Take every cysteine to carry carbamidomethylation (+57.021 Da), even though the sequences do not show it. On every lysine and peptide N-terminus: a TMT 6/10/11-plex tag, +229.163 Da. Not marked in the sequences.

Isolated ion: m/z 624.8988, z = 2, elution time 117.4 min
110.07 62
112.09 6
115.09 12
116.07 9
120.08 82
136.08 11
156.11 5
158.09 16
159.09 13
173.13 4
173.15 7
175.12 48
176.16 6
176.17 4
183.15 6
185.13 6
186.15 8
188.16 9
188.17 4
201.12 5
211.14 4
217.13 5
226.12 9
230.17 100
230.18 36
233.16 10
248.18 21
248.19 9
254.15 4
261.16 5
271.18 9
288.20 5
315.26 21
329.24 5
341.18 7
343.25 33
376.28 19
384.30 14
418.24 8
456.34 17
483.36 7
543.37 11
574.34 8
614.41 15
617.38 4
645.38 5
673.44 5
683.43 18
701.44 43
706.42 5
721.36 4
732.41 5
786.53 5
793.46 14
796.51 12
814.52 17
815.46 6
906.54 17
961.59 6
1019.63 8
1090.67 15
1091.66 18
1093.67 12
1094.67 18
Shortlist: {"LISASLFLR": "99%"}
PTMs: only the fixed ones
Mass error: +2.1 ppm
Bond coverage: 8 of 8
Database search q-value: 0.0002
Observed mass: 1247.783 Da
Order not shown by the fragments: none
Peaks accounted for: 175.12 -> y1 | 288.20 -> y2 | 706.42 -> y6 | 793.46 -> y7 | 906.54 -> y8 | 343.25 -> b1 | 456.34 -> b2 | 543.37 -> b3 | 614.41 -> b4 | 701.44 -> b5 | 814.52 -> b6 | 961.59 -> b7 | 158.09 -> y1-NH3 | 271.18 -> y2-NH3 | 418.24 -> y3-NH3 | 683.43 -> b5-H2O | 796.51 -> b6-H2O | 315.26 -> a1 | 673.44 -> a5 | 786.53 -> a6 | 173.13 -> int. IS-CO | 201.12 -> int. IS | 233.16 -> int. LF-CO | 261.16 -> int. LF | 112.09 -> imm R-NH3 | 120.08 -> imm F | 230.17 -> cleaved tag

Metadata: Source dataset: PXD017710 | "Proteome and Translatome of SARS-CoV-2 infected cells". Species sampled: Homo sapiens. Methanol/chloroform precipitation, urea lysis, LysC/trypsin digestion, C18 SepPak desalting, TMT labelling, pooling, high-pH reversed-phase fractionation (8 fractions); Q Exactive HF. Digest: trypsin. Which instrument and fragmentation? Q Exactive HF and HCD.